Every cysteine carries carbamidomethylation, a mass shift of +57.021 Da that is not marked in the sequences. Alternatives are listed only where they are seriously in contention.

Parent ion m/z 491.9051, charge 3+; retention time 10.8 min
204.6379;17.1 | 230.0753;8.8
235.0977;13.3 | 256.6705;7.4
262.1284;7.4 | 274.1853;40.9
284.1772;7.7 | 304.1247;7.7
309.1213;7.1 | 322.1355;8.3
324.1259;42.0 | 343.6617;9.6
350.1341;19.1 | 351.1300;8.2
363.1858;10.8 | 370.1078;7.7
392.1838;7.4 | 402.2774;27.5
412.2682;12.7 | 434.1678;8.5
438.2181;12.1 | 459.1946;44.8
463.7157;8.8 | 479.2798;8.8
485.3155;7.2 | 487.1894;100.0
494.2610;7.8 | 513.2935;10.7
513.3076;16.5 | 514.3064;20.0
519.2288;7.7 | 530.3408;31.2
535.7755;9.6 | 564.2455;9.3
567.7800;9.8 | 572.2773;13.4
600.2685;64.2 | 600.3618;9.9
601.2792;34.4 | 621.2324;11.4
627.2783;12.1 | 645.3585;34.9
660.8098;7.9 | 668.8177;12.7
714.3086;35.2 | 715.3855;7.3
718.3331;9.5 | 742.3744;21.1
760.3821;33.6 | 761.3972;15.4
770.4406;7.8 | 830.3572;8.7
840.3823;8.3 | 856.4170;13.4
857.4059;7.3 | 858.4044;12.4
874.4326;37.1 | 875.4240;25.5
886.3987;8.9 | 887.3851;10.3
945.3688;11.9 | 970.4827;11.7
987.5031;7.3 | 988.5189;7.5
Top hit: HADYLNDDQKVR
Est. probability: 0.99
Modified residues: none; Chemical formula: C62H96N20O22; Mass error: -5.0 ppm; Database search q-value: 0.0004; Protein match: Unconventional myosin-Va (Myo5a, A0A8I5ZJ51); Protein positions: 1541-1552; Protein's organism: Rattus norvegicus; Stretches of unproven order: A2-D3, V11-R12
Fragment annotation: {"274.1853": "y2", "402.2774": "y3", "530.3408": "y4", "645.3585": "y5", "760.3821": "y6", "874.4326": "y7", "987.5031": "y8", "494.2610": "y8++", "668.8177": "y11++", "324.1259": "b3", "487.1894": "b4", "600.2685": "b5", "714.3086": "b6", "513.3076": "y4-NH3", "742.3744": "y6-H2O", "856.4170": "y7-H2O", "857.4059": "y7-NH3", "970.4827": "y8-NH3", "235.0977": "b4-H2O++", "459.1946": "a4", "572.2773": "a5", "230.0753": "int(ND)"}

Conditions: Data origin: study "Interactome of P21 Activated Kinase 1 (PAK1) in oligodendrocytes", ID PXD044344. The sample comes from Rattus norvegicus. The study asks which proteins bind P21-activated kinase 1 (PAK1) in oligodendrocytes, to find candidate regulators that keep PAK1 inactive during myelin formation. PAK1 was immunoprecipitated from primary rat oligodendrocyte cultures and its binding partners were identified by mass spectrometry. Conditions of this sample: material: primary oligodendrocyte culture cells; treatment: anti-PAK1 immunoprecipitation; time: 4 days in vitro; extract: PAK1 immunoprecipitate, in-gel trypsin digest. The digesting enzyme was trypsin. For these measurements the instrument was timsTOF Pro.